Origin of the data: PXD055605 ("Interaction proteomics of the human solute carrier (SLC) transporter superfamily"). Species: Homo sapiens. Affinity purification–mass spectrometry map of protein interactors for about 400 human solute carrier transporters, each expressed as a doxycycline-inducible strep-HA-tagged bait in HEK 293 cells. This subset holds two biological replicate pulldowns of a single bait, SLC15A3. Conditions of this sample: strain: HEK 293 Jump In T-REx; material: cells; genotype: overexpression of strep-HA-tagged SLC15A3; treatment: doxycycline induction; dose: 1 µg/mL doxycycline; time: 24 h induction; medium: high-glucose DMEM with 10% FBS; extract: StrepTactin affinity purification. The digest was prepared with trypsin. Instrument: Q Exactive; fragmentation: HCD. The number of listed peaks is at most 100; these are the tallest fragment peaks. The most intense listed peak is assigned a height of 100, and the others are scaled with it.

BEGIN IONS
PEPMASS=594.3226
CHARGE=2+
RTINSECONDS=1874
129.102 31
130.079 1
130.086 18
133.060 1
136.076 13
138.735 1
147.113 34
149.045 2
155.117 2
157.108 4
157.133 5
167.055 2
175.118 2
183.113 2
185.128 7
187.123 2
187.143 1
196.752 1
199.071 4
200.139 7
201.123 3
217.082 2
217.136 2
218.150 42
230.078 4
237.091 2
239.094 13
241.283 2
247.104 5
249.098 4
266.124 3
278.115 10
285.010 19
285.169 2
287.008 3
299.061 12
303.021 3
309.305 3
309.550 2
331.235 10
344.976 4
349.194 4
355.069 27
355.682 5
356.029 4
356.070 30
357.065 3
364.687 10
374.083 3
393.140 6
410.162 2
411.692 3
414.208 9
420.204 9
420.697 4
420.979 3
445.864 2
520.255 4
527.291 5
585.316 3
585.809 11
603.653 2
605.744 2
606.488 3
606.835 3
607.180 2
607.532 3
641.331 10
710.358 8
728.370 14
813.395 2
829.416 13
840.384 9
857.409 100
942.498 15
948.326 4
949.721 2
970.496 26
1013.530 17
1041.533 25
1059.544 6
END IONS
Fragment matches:
| m/z | ion |
|---|---|
| 129.102 | y1-H2O+ |
| 130.086 | y1-NH3+ |
| 147.113 | y1+ |
| 157.133 | internal-IA-CO |
| 185.128 | internal-IA |
| 199.071 | internal-SE-H2O |
| 200.139 | y2-H2O+ |
| 201.123 | y2-NH3+ |
| 217.082 | internal-SE |
| 218.150 | y2+ |
| 285.169 | b2+ |
| 331.235 | y3+ |
| 355.682 | b6-H2O++ |
| 364.687 | b6++ |
| 414.208 | b3+ |
| 420.204 | b7-H2O++ |
| 420.697 | b7-NH3++ |
| 527.291 | b4+ |
| 585.316 | precursor-H2O++ |
| 585.809 | precursor-NH3++ |
| 641.331 | b5+ |
| 710.358 | b6-H2O+ |
| 728.370 | b6+ |
| 829.416 | a7+ |
| 840.384 | b7-NH3+ |
| 857.409 | b7+ |
| 942.498 | a8+ |
| 970.496 | b8+ |
| 1013.530 | y9-H2O+ |
| 1041.533 | b9+ |
Possible peptides:
1. RQELNSEIAK - 99%
Modifications: none; Elemental formula: C49H86N16O18; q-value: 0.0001; Protein match: Exostosin-like 3 (EXTL3, O43909); Position in protein: 100-109; Precursor neutral mass: 1186.631 Da; Stretches of unproven order: R1-Q2